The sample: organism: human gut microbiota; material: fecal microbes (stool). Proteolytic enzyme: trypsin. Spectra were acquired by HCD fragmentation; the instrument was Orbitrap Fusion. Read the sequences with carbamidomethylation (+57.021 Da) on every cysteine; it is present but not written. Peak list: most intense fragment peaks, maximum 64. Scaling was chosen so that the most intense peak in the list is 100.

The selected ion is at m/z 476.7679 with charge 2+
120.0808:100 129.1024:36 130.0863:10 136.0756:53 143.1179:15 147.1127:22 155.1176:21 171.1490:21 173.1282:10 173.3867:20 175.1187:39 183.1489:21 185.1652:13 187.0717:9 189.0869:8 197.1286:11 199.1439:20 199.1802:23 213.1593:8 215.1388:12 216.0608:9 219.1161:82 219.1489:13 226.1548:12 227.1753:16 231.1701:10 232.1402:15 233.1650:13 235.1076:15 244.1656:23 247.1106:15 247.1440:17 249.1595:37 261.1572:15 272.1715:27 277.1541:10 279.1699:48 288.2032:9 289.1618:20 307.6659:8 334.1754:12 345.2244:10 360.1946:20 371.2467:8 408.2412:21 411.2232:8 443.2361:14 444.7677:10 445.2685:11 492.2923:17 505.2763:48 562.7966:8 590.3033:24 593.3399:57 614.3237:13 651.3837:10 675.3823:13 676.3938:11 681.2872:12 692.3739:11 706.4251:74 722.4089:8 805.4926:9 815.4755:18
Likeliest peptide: M[Oxidation]VLTFLGR
ID confidence: possible, 50%
Other contenders: M[Oxidation]VLTFIGR, possible, 50%
Observed mass: 951.521 Da
Assigned peaks for the leading candidate:
120.08 imm. F
219.12 a2
706.43 y6
593.34 y5
175.12 y1
590.30 b5-H2O
360.19 b3
492.29 y4
232.14 y2
247.11 b2
443.24 b4-H2O
445.27 p-CH4SO 2+ isotope
345.22 y3
444.77 p-CH4SO 2+
805.49 y7